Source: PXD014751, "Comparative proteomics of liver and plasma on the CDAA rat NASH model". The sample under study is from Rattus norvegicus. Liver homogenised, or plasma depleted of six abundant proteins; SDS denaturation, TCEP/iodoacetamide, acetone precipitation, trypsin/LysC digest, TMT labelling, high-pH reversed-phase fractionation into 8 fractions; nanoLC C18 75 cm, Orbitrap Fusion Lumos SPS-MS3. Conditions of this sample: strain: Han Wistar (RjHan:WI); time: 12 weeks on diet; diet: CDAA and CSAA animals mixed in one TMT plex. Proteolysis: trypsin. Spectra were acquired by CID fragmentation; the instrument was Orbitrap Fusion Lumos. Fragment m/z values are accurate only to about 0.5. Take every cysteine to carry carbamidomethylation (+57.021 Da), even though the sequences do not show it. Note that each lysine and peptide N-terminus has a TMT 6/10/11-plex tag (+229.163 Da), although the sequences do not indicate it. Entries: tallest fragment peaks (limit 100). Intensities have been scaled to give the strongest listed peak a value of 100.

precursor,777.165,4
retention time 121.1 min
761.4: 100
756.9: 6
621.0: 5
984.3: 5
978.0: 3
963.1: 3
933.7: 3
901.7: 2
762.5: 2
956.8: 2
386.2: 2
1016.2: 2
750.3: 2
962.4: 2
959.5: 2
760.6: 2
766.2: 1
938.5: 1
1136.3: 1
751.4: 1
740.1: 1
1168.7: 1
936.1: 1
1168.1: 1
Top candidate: ALKPPCDLSM[Oxidation]QSVEVTGTTEGVRR
Confidence: 90%
Other possibilities: -
Mods: oxidation on M10
Elemental formula: C125[13C]8H227N35[15N]2O43S2
Monoisotopic mass: 3104.6364 Da
Bonds covered: 2 of 23
Measured neutral mass: 3104.631 Da
Peak assignments: 621.0 is b7 2+, 933.7 is y17 2+, 978.0 is b23 3+